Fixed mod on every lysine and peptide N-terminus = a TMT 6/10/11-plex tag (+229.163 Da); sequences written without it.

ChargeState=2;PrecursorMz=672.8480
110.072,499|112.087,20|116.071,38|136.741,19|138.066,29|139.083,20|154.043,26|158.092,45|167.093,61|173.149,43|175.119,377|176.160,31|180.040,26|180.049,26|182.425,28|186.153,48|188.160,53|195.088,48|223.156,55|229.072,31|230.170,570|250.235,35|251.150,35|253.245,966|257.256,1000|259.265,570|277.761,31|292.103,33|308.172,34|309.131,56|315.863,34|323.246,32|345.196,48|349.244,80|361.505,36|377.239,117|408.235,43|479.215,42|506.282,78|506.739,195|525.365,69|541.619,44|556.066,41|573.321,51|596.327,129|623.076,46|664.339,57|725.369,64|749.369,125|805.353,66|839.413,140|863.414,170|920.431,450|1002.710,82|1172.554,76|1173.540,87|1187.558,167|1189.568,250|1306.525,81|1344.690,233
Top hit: FENENGHIR
Confidence: 99%
PTMs: only the fixed ones
Chemical formula: C55[13C]4H90N17[15N]O18
Precursor mass error: +2.2 ppm
Order not fixed by the main ion series: H7-I8
Ions assigned:
110.072	imm. H
112.087	imm. R-NH3
158.092	y1-NH3
175.119	y1
230.170	intact tag
308.172	GHI internal
309.131	NGH internal
349.244	a1
377.239	b1
408.235	y3-NH3
506.282	b2
596.327	y5
664.339	precursor-NH3^2+
725.369	y6
749.369	b4
839.413	y7
863.414	b5
920.431	b6
1344.690	precursor

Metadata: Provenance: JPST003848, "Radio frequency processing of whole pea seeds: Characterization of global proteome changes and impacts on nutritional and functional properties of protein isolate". Sampled organism(s): Lathyrus oleraceus subsp. oleraceus. Sample details: material: seed protein isolate. Protease for the digest: trypsin. The data come from Q Exactive.